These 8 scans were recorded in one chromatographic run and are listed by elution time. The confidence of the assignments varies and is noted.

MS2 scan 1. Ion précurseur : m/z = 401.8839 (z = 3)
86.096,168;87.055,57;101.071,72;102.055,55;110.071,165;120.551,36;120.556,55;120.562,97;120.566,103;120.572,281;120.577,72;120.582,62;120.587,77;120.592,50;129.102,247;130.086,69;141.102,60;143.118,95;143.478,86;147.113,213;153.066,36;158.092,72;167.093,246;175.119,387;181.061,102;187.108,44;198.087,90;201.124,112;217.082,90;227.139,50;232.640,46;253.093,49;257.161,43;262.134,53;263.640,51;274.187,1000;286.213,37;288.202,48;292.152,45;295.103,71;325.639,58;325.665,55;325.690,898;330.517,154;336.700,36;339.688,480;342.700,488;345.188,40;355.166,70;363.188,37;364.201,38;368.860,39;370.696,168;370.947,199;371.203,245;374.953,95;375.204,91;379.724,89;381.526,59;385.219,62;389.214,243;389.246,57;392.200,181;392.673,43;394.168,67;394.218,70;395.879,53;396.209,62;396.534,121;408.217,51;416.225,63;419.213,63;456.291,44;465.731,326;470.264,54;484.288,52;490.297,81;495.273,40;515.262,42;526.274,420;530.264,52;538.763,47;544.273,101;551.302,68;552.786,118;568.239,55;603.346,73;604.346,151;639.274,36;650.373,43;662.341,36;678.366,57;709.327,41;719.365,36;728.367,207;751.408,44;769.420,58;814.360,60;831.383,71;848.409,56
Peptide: VDRLH(cam)HDVR, probability 90%
Elemental formula: C50H82N20O15
Bonds covered: 8 of 8
Observed mass: 1202.630 Da
Order not fixed by the main ion series: none
Explained peaks: 86.096 (Imm-L/I); 110.071 (Imm-H); 158.092 (y1-NH3); 175.119 (y1); 187.108 (a2); 257.161 (y2-NH3); 263.640 (y4++); 274.187 (y2); 330.517 (y7+++); 339.688 (b5++); 368.860 (y8+++); 371.203 (b3); 385.219 (internal DRL); 389.214 (y3); 395.879 (precursor-H2O+++); 396.209 (precursor-NH3+++); 408.217 (b6++); 456.291 (a4); 465.731 (b7++); 484.288 (b4); 495.273 (y7++); 515.262 (b8++); 526.274 (y4); 544.273 (y8-NH3++); 552.786 (y8++); 650.373 (a5); 678.366 (b5)

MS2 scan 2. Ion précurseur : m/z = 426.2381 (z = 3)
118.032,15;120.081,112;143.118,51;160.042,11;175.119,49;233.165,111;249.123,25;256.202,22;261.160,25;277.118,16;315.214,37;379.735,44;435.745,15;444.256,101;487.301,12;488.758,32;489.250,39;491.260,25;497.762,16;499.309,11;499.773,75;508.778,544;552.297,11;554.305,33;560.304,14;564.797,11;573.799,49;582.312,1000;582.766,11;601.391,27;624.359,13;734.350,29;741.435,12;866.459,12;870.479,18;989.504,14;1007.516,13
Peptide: IFEEEIK(cam)RR, probability 70%; else none of these, probability 30%
Observed mass: 1275.692 Da
Explained peaks: 120.081 (Imm-F); 175.119 (y1); 233.165 (a2); 249.123 (internal FE-CO); 261.160 (b2); 277.118 (internal FE); 315.214 (y4++); 379.735 (y5++); 435.745 (y6-NH3++); 444.256 (y6++); 499.309 (y3-NH3); 499.773 (y7-H2O++); 508.778 (y7++); 573.799 (y8-NH3++); 582.312 (y8++); 741.435 (y5-NH3); 870.479 (y6-NH3)

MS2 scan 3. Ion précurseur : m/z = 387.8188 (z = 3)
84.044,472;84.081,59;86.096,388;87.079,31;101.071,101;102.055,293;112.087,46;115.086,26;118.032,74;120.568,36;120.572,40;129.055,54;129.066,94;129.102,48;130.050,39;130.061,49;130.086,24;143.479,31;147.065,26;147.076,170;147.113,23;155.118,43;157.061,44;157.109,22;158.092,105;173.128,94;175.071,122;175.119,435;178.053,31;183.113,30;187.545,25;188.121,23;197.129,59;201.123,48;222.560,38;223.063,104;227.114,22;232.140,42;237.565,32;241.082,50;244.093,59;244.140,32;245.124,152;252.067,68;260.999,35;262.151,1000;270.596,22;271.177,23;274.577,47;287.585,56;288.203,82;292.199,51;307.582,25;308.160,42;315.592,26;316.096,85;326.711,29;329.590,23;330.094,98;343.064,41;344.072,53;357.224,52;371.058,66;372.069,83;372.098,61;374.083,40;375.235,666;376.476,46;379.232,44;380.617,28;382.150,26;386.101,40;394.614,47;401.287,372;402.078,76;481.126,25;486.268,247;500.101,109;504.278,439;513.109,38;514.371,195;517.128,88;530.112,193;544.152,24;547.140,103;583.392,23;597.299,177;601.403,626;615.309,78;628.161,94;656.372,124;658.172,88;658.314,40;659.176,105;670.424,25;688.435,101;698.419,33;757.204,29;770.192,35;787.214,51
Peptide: M(ox)SIEQELSR with an iron(III) ion in place of three protons (+52.911 Da); the site is not settled, probability 90%
Observed mass: 1160.435 Da
Explained peaks: 84.044 (Imm-E-H2O); 86.096 (Imm-L/I); 101.071 (Imm-Q); 102.055 (Imm-E); 112.087 (Imm-R-NH3); 157.109 (y1-H2O); 158.092 (y1-NH3); 175.119 (y1); 188.121 (y3++); 244.140 (y2-H2O); 245.124 (y2-NH3); 262.151 (y2); 308.160 (y5-NH3++); 357.224 (y3-H2O); 375.235 (y3); 486.268 (y4-H2O); 504.278 (y4); 530.112 (b4); 615.309 (y5-NH3); 658.172 (b5); 770.192 (b6-NH3); 787.214 (b6)

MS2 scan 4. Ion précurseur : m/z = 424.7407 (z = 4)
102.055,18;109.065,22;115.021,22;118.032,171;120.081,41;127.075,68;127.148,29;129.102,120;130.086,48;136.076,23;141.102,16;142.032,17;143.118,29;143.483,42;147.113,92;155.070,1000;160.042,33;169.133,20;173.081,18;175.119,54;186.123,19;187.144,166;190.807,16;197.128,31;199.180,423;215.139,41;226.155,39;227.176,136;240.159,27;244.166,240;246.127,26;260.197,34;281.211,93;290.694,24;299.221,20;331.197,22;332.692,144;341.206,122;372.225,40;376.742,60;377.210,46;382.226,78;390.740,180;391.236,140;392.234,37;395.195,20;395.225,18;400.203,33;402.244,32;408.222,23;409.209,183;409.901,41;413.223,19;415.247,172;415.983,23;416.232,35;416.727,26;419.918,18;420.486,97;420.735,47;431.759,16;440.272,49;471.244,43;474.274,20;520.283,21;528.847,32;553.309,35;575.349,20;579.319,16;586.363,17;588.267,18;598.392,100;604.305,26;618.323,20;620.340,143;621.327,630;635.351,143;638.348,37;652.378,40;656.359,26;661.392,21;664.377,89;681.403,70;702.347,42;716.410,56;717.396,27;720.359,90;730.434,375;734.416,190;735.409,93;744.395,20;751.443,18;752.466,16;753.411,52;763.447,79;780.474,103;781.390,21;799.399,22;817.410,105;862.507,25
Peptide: KIRPADVVPET(-h2o)IM(ox)TK, probability 25%; else KIRPADVVPE(-h2o)TIM(ox)TK, probability 10%; else none of these, probability 65%
Same sequence; the site is what is uncertain.
Observed mass: 1694.934 Da
Explained peaks, taking the likeliest candidate: 102.055 (Imm-E); 129.102 (y1-H2O); 130.086 (y1-NH3); 147.113 (y1); 246.127 (y4-NH3++); 331.197 (y3-CH4SO); 332.692 (b6-NH3++); 341.206 (b6++); 377.210 (y7-CH4SO++); 382.226 (b7-NH3++); 390.740 (b7++); 395.195 (y3); 400.203 (y7-H2O++); 409.209 (y7++); 420.486 (precursor-NH3++++); 420.735 (precursor-NH3++++ iso1); 431.759 (b8-NH3++); 440.272 (b8++); 656.359 (y6-CH4SO); 664.377 (b6-NH3); 681.403 (b6); 702.347 (y6-H2O); 720.359 (y6); 753.411 (y7-CH4SO); 763.447 (b7-NH3); 780.474 (b7); 799.399 (y7-H2O); 817.410 (y7); 862.507 (b8-NH3)

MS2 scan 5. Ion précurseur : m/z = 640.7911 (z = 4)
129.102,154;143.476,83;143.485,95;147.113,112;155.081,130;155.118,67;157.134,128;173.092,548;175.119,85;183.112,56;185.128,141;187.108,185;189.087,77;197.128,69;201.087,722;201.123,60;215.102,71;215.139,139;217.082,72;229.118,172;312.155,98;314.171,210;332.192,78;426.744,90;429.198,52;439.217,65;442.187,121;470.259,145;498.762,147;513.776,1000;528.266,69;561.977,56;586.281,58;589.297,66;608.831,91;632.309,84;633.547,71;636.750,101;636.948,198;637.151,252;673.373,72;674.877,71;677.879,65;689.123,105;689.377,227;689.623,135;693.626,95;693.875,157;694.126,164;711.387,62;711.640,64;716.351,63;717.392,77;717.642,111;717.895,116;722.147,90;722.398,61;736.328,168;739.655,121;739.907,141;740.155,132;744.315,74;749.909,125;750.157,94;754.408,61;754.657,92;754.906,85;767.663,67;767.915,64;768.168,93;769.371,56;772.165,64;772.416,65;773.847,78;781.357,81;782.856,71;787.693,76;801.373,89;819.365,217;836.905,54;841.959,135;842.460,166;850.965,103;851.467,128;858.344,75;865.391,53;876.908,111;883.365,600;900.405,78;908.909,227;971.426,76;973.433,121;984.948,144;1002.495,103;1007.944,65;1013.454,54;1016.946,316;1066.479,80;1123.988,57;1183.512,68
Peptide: AELDVSESELKDM(ox)TIMM(diox)EQGQK, probability 60%; else AELDVSESELKDM(ox)TIM(diox)MEQGQK, probability 25%; else none of these, probability 15%
Same sequence; the site is what is uncertain.
Observed mass: 2559.135 Da
Explained peaks, taking the likeliest candidate: 129.102 (y1-H2O); 147.113 (y1); 173.092 (a2); 201.087 (b2); 314.171 (b3); 332.192 (y3); 429.198 (b4); 442.187 (y7++); 528.266 (b5); 589.297 (y5); 773.847 (b14-H2O++); 782.856 (b14++); 865.391 (y14++); 876.908 (y15-CH4SO++); 883.365 (y7); 908.909 (y15++); 973.433 (y16++); 984.948 (y17-CH4SO++); 1007.944 (y17-H2O++); 1016.946 (y17++); 1066.479 (y18++); 1123.988 (y19++)

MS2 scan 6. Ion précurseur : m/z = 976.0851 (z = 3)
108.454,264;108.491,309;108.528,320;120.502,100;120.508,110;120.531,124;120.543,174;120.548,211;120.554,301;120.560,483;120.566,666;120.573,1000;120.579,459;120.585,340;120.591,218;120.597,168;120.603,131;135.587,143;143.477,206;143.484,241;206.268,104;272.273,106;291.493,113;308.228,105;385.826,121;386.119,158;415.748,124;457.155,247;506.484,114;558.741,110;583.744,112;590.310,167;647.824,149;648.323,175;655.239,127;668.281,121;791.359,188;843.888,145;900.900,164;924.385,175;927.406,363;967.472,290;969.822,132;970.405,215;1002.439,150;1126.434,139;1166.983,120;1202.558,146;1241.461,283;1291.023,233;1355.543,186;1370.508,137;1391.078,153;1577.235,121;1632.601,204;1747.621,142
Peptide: not identified
Observed mass: 2925.233 Da

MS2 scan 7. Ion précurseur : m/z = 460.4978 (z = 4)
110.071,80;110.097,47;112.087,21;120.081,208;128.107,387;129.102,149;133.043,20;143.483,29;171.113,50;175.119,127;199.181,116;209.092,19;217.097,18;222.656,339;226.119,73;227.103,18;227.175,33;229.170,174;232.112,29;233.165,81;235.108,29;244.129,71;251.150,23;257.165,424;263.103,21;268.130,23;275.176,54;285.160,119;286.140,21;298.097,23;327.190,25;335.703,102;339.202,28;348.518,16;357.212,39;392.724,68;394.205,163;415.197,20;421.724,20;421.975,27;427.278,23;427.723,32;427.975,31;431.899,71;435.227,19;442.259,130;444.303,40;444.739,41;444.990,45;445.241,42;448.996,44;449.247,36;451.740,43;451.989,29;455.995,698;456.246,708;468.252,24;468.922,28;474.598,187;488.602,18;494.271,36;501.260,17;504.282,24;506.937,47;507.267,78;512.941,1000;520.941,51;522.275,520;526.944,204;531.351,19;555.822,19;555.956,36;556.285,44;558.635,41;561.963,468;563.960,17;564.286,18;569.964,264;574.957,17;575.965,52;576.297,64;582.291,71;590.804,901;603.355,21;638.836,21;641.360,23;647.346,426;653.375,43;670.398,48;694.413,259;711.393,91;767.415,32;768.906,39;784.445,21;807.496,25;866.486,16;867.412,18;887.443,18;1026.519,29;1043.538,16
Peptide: none found
Observed mass: 1837.962 Da

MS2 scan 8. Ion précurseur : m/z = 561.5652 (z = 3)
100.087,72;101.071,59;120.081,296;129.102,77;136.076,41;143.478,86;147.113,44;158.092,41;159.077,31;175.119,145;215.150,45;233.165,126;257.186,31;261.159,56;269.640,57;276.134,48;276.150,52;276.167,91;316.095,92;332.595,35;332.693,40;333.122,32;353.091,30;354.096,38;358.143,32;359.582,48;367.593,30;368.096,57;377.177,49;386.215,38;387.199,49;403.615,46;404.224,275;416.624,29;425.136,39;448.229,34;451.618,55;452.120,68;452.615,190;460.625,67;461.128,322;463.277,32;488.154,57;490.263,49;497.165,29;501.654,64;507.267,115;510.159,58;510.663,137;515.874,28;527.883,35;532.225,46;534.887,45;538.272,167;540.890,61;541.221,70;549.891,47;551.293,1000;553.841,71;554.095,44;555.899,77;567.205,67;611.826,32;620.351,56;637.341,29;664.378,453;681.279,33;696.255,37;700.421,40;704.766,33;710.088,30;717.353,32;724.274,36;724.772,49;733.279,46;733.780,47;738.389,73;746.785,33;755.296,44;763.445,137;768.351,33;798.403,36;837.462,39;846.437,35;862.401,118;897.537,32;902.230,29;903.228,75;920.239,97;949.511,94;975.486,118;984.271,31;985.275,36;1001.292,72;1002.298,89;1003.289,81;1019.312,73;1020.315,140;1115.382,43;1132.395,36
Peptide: QGM(ox)FSNADVLFQTR with an iron(III) ion in place of three protons (+52.911 Da); the site is not settled, probability 90%
Observed mass: 1681.674 Da
Explained peaks: 101.071 (a1); 120.081 (Imm-F); 158.092 (a2); 175.119 (y1); 233.165 (internal LF-CO); 261.159 (internal LF); 276.134 (internal FQ); 276.150 (y4++); 276.167 (y2); 316.095 (b3-NH3); 332.693 (y5++); 333.122 (b3); 386.215 (y3-H2O); 387.199 (y3-NH3); 404.224 (y3); 490.263 (internal LFQT); 551.293 (y4); 664.378 (y5); 763.445 (y6); 902.230 (b8-H2O); 920.239 (b8); 1001.292 (b9-H2O); 1002.298 (b9-H2O iso1); 1019.312 (b9); 1132.395 (b10)

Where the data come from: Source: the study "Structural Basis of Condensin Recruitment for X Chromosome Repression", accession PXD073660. Taxon: Caenorhabditis elegans. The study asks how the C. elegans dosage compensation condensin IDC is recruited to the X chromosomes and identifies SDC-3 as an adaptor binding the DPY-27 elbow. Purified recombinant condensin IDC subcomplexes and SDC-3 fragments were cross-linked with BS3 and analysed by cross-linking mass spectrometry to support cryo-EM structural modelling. Cleaved with trypsin. Spectrometer: Orbitrap Ascend.